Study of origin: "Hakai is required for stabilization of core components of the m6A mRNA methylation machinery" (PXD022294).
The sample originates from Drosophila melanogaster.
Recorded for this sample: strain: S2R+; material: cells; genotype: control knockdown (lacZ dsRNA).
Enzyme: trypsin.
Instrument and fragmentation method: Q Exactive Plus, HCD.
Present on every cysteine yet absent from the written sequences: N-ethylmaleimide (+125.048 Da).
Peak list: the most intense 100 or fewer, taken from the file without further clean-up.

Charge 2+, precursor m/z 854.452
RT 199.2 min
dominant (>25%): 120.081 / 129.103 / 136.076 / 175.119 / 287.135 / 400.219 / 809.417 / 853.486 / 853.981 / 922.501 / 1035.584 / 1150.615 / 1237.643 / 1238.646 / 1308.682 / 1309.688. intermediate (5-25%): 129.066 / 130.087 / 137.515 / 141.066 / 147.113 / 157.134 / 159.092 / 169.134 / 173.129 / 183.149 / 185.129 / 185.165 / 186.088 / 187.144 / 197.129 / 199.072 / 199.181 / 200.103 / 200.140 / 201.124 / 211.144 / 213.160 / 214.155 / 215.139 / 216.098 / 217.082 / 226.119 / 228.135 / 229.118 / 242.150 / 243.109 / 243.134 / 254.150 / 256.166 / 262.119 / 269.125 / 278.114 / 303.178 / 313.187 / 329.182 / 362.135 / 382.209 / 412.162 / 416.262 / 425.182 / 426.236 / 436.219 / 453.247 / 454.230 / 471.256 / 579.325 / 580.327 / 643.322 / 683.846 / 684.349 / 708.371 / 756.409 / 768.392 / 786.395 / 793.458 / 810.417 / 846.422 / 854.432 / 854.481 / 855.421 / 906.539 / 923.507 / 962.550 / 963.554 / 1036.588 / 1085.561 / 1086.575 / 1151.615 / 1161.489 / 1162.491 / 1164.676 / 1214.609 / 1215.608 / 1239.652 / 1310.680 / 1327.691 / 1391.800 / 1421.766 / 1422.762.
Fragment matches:
136.076  imm Y
141.066  b2-H2O
157.134  int(LA-CO)
175.119  y1
185.129  int(LA)
187.144  int(LT-CO)
197.129  int(LT-H2O)
201.124  int(DI-CO)
214.155  int(QL-CO)
215.139  int(LT)
216.098  int(SQ)
229.118  int(DI)
242.150  int(QL)
269.125  b3-H2O
287.135  b3
303.178  y2
313.187  int(QLA)
329.182  int(SQL)
382.209  b4-H2O
400.219  b4
416.262  y3
453.247  b5-H2O
454.230  b5-NH3
471.256  b5
579.325  y4
580.327  y4 M+1
708.371  y5
768.392  b8-H2O
786.395  b8
809.417  y6
810.417  y6 M+1
922.501  y7
923.507  y7 M+1
1035.584  y8
1036.588  y8 M+1
1150.615  y9
1151.615  y9 M+1
1237.643  y10
1238.646  y10 M+1
1239.652  y10 M+2
1308.682  y11
1309.688  y11 M+1
1421.766  y12
1422.762  y12 M+1
Putative peptide: ASQLASDILTEYLQR
Estimated confidence: near certain, 99%
Could also be: nothing close
Modified residues: none
Formula: C74H122N20O26
Monoisotopic mass: 1706.8839 Da
Explained intensity: 62%
Bonds covered: 12 of 14
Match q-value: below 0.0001
Protein's organism: Drosophila melanogaster
Observed mass: 1706.889 Da
Order taken from the database: A1-Q3